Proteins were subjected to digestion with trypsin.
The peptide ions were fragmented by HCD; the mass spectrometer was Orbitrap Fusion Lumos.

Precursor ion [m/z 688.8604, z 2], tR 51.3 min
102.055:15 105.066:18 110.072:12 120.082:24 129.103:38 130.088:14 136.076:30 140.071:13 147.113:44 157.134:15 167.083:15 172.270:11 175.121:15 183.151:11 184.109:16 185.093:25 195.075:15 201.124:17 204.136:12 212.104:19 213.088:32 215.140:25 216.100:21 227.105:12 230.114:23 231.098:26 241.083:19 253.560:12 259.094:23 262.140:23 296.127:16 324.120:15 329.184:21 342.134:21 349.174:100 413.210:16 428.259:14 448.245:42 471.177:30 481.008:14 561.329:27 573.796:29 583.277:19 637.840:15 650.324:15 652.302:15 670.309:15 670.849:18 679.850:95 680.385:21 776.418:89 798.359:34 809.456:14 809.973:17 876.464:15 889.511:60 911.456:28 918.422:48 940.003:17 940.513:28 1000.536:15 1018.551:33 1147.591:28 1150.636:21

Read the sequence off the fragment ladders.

Precursor at m/z 688.8604 and 2+, hence neutral mass 1375.706 Da.

Reading the y ions from the C-terminus, with water plus a proton (19.018) as the start:
y1 147.113: +128.095 = K
y2 262.140: +115.027 = D
y3 349.174: +87.034 = S
y4 448.245: +99.071 = V
y5 561.329: +113.084 = L/I
y7 776.418: +215.089 = a gap (could be N + T, or Q + S, in either order)
y8 889.511: +113.093 = L/I
y9 1018.551: +129.040 = E
y10 1147.591: +129.040 = E
The gap from the last y ion to the whole peptide (MH+) is 229.12, which corresponds to a gap (could be Q + T, in either order)

Together the steps give {229.12}EEL{215.089}LVSDK, with each open stretch written as its mass. Read L as L or I.

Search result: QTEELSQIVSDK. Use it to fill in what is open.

QT accounts for the 229.12 gap (calc. 229.106).
SQ accounts for the 215.089 gap (calc. 215.091).
Total: 1375.683 Da calculated, 1375.706 Da from the precursor.

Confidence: strong
Peaks accounted for: 102.06 immonium E; 129.10 y1-H2O; 130.09 y1-NH3; 147.11 y1; 201.12 int. LS; 212.10 b2-H2O; 213.09 b2-NH3; 216.10 int. SQ; 230.11 b2; 231.10 int. TE; 241.08 int. EE-H2O; 259.09 int. EE; 262.14 y2; 329.18 int. LSQ; 342.13 b3-NH3; 349.17 y3; 448.25 y4; 471.18 b4-NH3; 561.33 y5; 583.28 b5-H2O; 670.31 b6-H2O; 679.85 prec-H2O++; 776.42 y7; 798.36 b7-H2O; 889.51 y8; 911.46 b8-H2O; 1000.54 y9-H2O; 1018.55 y9; 1147.59 y10